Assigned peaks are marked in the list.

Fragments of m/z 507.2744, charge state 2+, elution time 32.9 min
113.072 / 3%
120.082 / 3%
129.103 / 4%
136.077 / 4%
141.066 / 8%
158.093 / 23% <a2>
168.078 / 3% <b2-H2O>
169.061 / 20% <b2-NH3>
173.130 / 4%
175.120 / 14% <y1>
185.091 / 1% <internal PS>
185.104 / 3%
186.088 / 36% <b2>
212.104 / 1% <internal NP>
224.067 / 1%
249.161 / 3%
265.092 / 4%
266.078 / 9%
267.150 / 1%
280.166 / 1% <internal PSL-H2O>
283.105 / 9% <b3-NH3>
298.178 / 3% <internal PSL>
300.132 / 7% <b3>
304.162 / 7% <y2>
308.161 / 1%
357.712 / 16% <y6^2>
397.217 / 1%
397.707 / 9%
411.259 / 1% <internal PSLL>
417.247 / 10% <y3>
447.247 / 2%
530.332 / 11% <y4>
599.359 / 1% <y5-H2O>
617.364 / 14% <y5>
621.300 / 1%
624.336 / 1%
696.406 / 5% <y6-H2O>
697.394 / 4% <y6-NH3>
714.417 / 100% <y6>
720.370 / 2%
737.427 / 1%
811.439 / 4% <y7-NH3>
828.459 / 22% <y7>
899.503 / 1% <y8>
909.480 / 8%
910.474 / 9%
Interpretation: NANPSLLER 0.99
Mods: none | Calculated monoisotopic mass: 1012.5302 Da | Error: +4.0 ppm | Matched intensity: 79% | Protein match: Small ribosomal subunit protein mS29 (DAP3, P51398) | Neutral mass: 1012.534 Da | Order not shown by the fragments: none

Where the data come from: The material is from Homo sapiens. These are HCD spectra.